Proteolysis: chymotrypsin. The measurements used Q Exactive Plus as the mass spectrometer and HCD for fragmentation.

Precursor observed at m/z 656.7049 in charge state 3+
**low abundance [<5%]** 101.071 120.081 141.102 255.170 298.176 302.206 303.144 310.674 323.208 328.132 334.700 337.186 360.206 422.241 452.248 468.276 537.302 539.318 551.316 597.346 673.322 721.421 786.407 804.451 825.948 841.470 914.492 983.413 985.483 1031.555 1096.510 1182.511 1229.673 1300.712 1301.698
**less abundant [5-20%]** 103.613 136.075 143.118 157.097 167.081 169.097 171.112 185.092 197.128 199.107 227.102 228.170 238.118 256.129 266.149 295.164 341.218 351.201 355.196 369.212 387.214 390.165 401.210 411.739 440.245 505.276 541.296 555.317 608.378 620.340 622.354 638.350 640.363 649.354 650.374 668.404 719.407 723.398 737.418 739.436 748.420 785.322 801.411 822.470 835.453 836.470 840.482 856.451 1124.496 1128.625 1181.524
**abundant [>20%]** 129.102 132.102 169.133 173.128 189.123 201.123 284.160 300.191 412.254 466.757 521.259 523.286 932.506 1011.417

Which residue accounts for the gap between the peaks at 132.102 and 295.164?
That is a gap of 163.062, so it matches tyrosine (Y) (residue mass 163.063).

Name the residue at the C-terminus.
That is leucine or isoleucine (L/I).

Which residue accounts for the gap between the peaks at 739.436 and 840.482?
The peaks are 101.046 apart, matching threonine (T) with residue mass 101.048.

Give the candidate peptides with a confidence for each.
TVVPASIATPVPSVKPEYL [almost certain]

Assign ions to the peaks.
201.123 b2 | 932.506 y8 | 173.128 a2 | 466.757 y8++ | 412.254 int PSVK | 169.133 int VP-CO | 521.259 y4 | 300.191 b3 | 132.102 y1 | 284.160 int VPS | 266.149 int VPS-H2O | 1128.625 y10 | 541.296 int PASIAT | 649.354 y5 | 197.128 int VP | 256.129 int PAS | 369.212 int PASI | 835.453 y7 | 227.102 int PE | 822.470 b9-H2O | 638.350 int PSVKPE | 185.092 int PS | 228.170 int VK | 295.164 y2 | 238.118 int PAS-H2O | 136.075 immonium Y | 748.420 y6 | 390.165 int PEY | 169.097 int PA | 555.317 b6 | 355.196 int KPE | 739.436 b8 | 840.482 b9 | 171.112 int TP-CO | 608.378 int PVPSVK | 199.107 int TP | 157.097 int PS-CO | 167.081 int PS-H2O | 721.421 b8-H2O | 914.492 y8-H2O | 298.176 int TPV | 468.276 b5 | 537.302 b6-H2O | 1300.712 y12 | 1229.673 y11 | 141.102 int PA-CO | 337.186 int KPE-H2O